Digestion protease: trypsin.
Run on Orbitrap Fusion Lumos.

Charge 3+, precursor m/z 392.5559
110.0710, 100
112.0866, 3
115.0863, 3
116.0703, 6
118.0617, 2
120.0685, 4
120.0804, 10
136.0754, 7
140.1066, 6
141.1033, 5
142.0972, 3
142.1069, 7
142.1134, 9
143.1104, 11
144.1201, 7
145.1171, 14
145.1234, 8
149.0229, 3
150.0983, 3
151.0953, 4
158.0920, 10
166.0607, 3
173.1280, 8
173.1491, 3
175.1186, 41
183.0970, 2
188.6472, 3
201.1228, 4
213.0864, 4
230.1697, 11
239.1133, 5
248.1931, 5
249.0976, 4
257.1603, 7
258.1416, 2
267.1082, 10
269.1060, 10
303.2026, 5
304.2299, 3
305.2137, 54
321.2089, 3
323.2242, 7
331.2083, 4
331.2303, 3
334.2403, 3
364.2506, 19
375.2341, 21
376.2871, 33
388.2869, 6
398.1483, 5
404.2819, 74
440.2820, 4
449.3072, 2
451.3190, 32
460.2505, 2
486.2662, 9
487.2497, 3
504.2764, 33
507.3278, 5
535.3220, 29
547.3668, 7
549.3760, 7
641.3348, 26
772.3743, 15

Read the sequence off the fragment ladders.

Neutral precursor mass: 1174.646 Da, from m/z 392.5559 at charge 3+.

y ladder, starting at 19.018 for water plus a proton, read from the C-terminus:
y1 175.1186: +156.1008 = R
y3 375.2341: +200.1155 = possibly L/I + S, or T + V (order not shown)
y4 504.2764: +129.0423 = E
y5 641.3348: +137.0584 = H
y6 772.3743: +131.0395 = M
Gap from the last y ion to MH+: 403.28 = V with the terminal +304.21

b series, N-terminal residue first, counted from a proton (1.007):
b1 404.2819: +403.2746 = V with the terminal +304.21
b2 535.3220: +131.0401 = M

What the steps support is [TMTpro]-VMHE<200.1155>R; they leave the rest open.

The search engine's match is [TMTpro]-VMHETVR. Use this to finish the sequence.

200.1155: TV, 200.116 by calculation
Its calculated mass is 1174.645 Da, and the precursor gives 1174.646.

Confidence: 98%
Interpreted peaks: 175.12 [y1], 375.23 [y3], 504.28 [y4], 641.33 [y5], 772.37 [y6], 404.28 [b1], 535.32 [b2], 158.09 [y1-NH3], 257.16 [y2-NH3], 486.27 [y4-H2O], 487.25 [y4-NH3], 376.29 [a1], 507.33 [a2], 173.13 [int. TV-CO], 201.12 [int. TV], 239.11 [int. HE-CO], 249.10 [int. HE-H2O], 267.11 [int. HE], 269.11 [int. MH], 398.15 [int. MHE], 110.07 [imm(H)], 112.09 [imm(R-NH3)], 305.21 [cleaved tag]